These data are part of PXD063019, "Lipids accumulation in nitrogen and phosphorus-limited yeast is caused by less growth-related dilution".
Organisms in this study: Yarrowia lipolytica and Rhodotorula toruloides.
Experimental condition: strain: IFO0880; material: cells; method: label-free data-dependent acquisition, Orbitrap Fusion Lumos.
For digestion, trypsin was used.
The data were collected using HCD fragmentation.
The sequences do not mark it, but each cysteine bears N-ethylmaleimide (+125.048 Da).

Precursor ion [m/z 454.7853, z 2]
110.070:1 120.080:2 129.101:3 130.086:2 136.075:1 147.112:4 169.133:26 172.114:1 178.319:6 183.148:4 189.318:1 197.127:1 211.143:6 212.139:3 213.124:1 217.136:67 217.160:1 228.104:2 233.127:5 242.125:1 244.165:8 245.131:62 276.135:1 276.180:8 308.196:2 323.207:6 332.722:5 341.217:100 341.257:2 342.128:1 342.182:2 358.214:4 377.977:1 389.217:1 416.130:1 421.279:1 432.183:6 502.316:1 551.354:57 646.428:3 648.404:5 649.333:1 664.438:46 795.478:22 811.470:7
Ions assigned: y1 +K 147.11 | y2 +P 244.17 | y3 +P 341.22 | y5 +PL 551.35 | y5^2+ 276.18 | y6 +I 664.44 | y6^2+ 332.72 | y7 +M 795.48 | b2 +IM 245.13 | b3 +I 358.21 | y1-18 129.10 | y1-17 130.09 | y3-18 323.21 | a2 217.14 | IP-28 internal 183.15 | IP internal 211.14 | PLP internal 308.20 | MIP internal 342.18 | IPLP internal 421.28
Likeliest peptide: IMIPLPPK
How sure: 99%
PTMs: none; Formula: C44H77N9O9S; Calculated monoisotopic mass: 907.5565 Da; Matched intensity: 83%; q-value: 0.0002